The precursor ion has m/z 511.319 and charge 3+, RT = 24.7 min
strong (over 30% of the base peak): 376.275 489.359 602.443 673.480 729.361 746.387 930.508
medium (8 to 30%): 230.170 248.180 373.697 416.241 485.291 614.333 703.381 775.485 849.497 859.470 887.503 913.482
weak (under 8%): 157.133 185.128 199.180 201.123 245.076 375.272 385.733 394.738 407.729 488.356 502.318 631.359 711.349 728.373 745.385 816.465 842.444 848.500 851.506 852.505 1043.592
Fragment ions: 376.275 is y(1), 489.359 is y(2), 602.443 is y(3), 673.480 is y(4), 157.133 is internal-LA-CO, 185.128 is internal-LA, 230.170 is cleaved tag
Likeliest peptide: TLATDILMALLK[TMT6plex]
Probability: 50%

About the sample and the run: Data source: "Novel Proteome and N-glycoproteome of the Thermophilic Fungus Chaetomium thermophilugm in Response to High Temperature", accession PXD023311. The sample was obtained from Thermochaetoides thermophila. The digest was prepared with trypsin. Acquired on Q Exactive Plus with HCD.